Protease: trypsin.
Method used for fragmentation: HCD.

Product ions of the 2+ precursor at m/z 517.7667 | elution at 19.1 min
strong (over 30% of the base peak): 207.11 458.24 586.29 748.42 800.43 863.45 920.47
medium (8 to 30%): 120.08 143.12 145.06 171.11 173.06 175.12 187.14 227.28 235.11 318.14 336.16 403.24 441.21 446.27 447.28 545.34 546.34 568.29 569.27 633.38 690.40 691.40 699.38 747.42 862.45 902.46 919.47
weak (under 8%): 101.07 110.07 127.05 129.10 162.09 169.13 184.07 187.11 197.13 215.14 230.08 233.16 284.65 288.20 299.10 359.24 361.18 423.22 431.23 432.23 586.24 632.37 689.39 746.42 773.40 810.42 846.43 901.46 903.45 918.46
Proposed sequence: SFTIQPGER, 0.99
Modified residues: none; Calculated mass: 1033.5193 Da; Precursor mass error: -0.4 ppm; Intensity explained: 44%; Backbone bonds with an ion: 6 of 8; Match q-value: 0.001; Neutral mass: 1033.519 Da; Order taken from the database: S1-F2, G7-E8
Peak labels: immonium Q at 101.07, immonium F at 120.08, y1 at 175.12, int TI-28 at 187.14, int TI-18 at 197.13, a2 at 207.11, int TI at 215.14, b2 at 235.11, y5-18(2+) at 284.65, b3-18 at 318.14, b3 at 336.16, y3 at 361.18, b4-18 at 431.23, y4-17 at 441.21, y4 at 458.24, y5-18 at 568.29, y5-17 at 569.27, y5 at 586.29, y6 at 699.38, y7 at 800.43